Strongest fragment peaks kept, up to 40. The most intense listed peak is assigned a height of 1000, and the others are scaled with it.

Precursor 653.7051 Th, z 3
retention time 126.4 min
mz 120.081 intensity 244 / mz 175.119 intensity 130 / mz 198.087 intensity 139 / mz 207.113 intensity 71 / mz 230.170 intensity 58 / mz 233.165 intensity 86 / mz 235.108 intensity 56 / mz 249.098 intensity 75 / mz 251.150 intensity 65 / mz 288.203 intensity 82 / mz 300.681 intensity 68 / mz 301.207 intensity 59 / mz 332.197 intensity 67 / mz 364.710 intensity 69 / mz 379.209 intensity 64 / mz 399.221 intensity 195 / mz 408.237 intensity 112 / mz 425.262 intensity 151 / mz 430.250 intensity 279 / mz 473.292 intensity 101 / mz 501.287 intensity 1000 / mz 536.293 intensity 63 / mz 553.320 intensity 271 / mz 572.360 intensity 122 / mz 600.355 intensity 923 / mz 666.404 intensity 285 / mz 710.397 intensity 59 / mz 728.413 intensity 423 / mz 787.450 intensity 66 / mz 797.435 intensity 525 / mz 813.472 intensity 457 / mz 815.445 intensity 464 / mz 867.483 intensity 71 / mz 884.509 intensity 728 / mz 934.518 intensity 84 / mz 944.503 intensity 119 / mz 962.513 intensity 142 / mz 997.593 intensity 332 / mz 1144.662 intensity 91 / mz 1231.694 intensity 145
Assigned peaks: 175.119 (y(1)); 288.203 (y(2)); 425.262 (y(3)); 553.320 (y(4)); 666.404 (y(5)); 813.472 (y(6)); 884.509 (y(7)); 997.593 (y(8)); 1144.662 (y(9)); 1231.694 (y(10)); 301.207 (b(1)); 430.250 (b(2)); 501.287 (b(3)); 600.355 (b(4)); 728.413 (b(5)); 815.445 (b(6)); 962.513 (b(7)); 408.237 (y(3)-NH3); 536.293 (y(4)-NH3); 867.483 (y(7)-NH3); 710.397 (b(5)-H2O); 797.435 (b(6)-H2O); 944.503 (b(7)-H2O); 473.292 (a(3)); 572.360 (a(4)); 787.450 (a(6)); 934.518 (a(7)); 207.113 (int(SF-CO)); 235.108 (int(SF)); 251.150 (int(HL)); 332.197 (int(FLA)); 379.209 (int(IQH)); 120.081 (imm F); 230.170 (tag ion)
Top hit: [TMT6plex]-AEAVQSFLAFIQHLR
ID confidence: firm, 99%
Mods: a TMT 6/10/11-plex tag on the N-terminus | Chemical formula: C88[13C]4H144N23[15N]O23 | Mass error: -0.3 ppm | Protein: Microsomal triglyceride transfer protein large subunit (Mttp, O08601) | Precursor neutral mass: 1958.093 Da | Order taken from the database: none

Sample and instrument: The sample is from Mus musculus. Conditions of this sample: material: jejunal tissue. Digested with trypsin. Instrument and fragmentation method: Orbitrap Fusion Lumos, HCD.